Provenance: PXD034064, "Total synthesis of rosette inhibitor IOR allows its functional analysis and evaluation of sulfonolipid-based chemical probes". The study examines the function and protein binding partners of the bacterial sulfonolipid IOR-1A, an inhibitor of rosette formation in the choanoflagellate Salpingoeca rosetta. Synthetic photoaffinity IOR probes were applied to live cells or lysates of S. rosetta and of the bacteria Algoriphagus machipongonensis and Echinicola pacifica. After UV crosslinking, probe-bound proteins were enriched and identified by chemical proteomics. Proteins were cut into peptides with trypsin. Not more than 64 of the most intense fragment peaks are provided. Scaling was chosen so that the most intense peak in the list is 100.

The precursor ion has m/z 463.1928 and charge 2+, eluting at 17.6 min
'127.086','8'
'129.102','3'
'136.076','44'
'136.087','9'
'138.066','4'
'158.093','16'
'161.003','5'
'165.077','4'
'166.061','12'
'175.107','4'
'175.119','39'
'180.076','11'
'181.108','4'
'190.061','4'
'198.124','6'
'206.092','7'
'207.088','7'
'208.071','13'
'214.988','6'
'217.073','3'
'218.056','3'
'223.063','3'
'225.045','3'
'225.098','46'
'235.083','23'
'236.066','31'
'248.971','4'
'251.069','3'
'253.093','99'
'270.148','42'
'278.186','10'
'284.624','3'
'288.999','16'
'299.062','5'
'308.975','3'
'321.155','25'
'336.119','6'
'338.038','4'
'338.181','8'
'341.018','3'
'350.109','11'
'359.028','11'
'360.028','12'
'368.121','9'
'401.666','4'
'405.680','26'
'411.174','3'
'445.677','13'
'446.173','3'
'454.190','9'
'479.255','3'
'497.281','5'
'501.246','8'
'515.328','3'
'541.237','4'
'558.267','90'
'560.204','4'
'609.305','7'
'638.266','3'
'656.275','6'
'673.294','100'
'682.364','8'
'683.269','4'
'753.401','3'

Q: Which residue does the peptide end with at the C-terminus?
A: Arginine, R.

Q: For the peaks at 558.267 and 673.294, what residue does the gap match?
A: The step is 115.027; aspartate (D) has residue mass 115.027 and matches it.

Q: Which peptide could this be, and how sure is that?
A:
1) DHDGYYR, probability 99%

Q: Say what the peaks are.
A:
* 175.119 = y1
* 338.181 = y2
* 501.246 = y3
* 558.267 = y4
* 673.294 = y5
* 405.680 = y6++
* 253.093 = b2
* 368.121 = b3
* 158.093 = y1-NH3
* 321.155 = y2-NH3
* 541.237 = y4-NH3
* 235.083 = b2-H2O
* 350.109 = b3-H2O
* 225.098 = a2
* 454.190 = precursor-H2O++
* 336.119 = int. DGY
* 136.076 = imm. Y

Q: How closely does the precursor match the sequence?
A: The calculated value is m/z 463.1936, and the resulting error is -1.7 ppm.

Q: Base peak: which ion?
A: For m/z 673.294, the assignment is y5: the last 5 residues (DGYYR), charge 1+.

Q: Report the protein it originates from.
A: Acetate--CoA ligase (acsA, A0A918ULE5, Echinicola pacifica), residues 490 to 496; the same sequence is also encoded elsewhere (other genes: 1).